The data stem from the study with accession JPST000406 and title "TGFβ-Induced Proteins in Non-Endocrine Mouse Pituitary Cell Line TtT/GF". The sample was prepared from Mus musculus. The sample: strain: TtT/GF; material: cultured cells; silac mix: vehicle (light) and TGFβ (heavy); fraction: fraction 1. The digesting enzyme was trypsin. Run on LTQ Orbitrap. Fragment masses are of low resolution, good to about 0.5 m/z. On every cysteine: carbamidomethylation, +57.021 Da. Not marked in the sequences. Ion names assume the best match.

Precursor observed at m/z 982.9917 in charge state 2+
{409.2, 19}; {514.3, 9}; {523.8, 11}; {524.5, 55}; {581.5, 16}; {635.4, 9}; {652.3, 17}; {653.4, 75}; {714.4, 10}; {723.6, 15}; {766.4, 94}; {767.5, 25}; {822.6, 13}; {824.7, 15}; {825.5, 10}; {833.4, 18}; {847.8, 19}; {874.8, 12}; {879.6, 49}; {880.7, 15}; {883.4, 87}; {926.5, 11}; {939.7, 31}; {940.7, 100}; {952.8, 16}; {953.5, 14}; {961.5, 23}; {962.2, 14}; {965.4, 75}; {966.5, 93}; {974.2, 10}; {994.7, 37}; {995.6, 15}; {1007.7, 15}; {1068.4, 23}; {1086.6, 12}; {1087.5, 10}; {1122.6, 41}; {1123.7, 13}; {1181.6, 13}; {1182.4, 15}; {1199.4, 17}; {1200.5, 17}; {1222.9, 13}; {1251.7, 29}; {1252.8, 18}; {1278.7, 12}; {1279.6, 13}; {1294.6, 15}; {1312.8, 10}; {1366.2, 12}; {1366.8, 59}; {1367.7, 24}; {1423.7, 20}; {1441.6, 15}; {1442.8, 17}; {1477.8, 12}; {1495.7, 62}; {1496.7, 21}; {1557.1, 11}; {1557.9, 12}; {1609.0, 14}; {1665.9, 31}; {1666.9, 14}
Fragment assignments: y3 +LDR[Label:13C(6)] = 409.2, y4 +D = 524.5, y5 +E = 653.4, y6 +L = 766.4, y7 +L = 879.6, y8 +D = 994.7, y9 +Q = 1122.6, y10 +E = 1251.7, y11 +D = 1366.8, y12 +E = 1495.7, y13 +L = 1609.0, y14 +G = 1665.9, y15^2 +V = 883.4, y16^2 +S = 926.5, b7 = 714.4, b10 +EQD = 1086.6, b12 +LL = 1312.8, b13 +E = 1441.6, y5-H2O = 635.4, y12-H2O = 1477.8, b6-H2O = 581.5, b9-H2O = 953.5, b11-H2O = 1181.6, b12-H2O = 1294.6, b13-H2O = 1423.7, p-H2O^2 = 974.2, y6 M+1 = 767.5, y7 M+1 = 880.7, y8 M+1 = 995.6, b10 M+1 = 1087.5, y9 M+1 = 1123.7, y10 M+1 = 1252.8, y11 M+1 = 1367.7, b13 M+1 = 1442.8, y12 M+1 = 1496.7, y14 M+1 = 1666.9
Rank 1: LSVGLEDEQDLLEDLDR[Label:13C(6)], probability 99%
PTMs: a heavy SILAC label on R17 | Backbone bonds with an ion: 14 of 16 | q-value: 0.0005 | Precursor neutral mass: 1963.969 Da